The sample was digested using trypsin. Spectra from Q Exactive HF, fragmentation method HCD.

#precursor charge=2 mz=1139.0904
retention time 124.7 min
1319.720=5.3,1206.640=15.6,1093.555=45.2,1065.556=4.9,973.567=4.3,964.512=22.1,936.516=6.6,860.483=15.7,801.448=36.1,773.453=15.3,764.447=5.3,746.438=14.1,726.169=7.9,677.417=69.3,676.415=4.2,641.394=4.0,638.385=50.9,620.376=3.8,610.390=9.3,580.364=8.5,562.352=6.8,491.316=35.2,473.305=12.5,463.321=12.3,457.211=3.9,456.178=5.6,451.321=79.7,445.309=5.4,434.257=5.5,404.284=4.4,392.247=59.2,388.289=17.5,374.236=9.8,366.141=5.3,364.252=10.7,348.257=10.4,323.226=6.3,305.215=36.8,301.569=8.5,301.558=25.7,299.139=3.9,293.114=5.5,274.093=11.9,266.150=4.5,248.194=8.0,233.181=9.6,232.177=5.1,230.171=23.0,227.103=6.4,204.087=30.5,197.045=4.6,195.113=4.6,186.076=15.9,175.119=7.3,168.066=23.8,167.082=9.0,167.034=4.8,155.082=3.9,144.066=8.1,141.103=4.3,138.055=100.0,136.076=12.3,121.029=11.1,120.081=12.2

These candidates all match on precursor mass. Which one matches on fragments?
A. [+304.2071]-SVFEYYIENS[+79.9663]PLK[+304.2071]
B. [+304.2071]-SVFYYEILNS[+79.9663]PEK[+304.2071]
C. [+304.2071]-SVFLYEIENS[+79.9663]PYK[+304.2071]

[+304.2071]-SVFYYEILNS[+79.9663]PEK[+304.2071], listed as B. b and y ions matched to peaks: 6 for A, 11 for B and 4 for C.

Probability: 99%
Fragment matches:
m/z 120.081: immonium F
m/z 136.076: immonium Y
m/z 227.103: PE internal
m/z 293.114: YE internal
m/z 305.215: tag ion
m/z 364.252: a1
m/z 392.247: b1
m/z 451.321: y1
m/z 456.178: YYE internal
m/z 463.321: a2
m/z 473.305: b2-H2O
m/z 491.316: b2
m/z 562.352: y2-H2O
m/z 580.364: y2
m/z 610.390: a3
m/z 620.376: b3-H2O
m/z 638.385: b3
m/z 677.417: y3
m/z 746.438: y4-H3PO4
m/z 773.453: a4
m/z 801.448: b4
m/z 860.483: y5-H3PO4
m/z 936.516: a5
m/z 964.512: b5
m/z 973.567: y6-H3PO4
m/z 1065.556: a6
m/z 1093.555: b6
m/z 1206.640: b7
m/z 1319.720: b8